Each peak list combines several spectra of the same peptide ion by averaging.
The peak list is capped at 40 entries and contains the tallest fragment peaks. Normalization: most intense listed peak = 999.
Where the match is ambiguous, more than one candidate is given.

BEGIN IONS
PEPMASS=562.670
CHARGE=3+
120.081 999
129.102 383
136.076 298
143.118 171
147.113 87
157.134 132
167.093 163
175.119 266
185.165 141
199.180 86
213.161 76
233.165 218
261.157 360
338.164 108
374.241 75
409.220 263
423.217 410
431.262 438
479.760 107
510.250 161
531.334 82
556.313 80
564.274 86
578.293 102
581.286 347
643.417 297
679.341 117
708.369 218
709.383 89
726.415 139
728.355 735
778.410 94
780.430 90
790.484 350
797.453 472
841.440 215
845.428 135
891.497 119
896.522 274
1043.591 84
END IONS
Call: [Carbamidomethyl]-AIAKDLGAVFLVGIGGK
Probability correct: 85%
Also possible: AIAK[Carbamidomethyl]DLGAVFLVGIGGK 10%; AIAKD[Carbamidomethyl]LGAVFLVGIGGK 5%
These differ only in where the modification sits.
Bonds covered: 9 of 16 | Protein match: Aspartate--ammonia ligase (asnA, P00963) | Species: Escherichia coli
Fragment matches (first sequence): y1 +K 147.113 | y3 +GG 261.157 | y4 +I 374.241 | y5 +G 431.262 | y7 +LV 643.417 | y8 +F 790.484 | b5 556.313 | b7 +LG 726.415 | b8 +A 797.453 | b9 +V 896.522 | b10 +F 1043.591 | y1-H2O 129.102 | b7-NH3 709.383 | b8-NH3 780.430 | internal-LV-CO 185.165 | internal-LV 213.161 | imm(F) 120.081

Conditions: In terms of species, the sample is from Escherichia coli. Precursor fragmentation: HCD.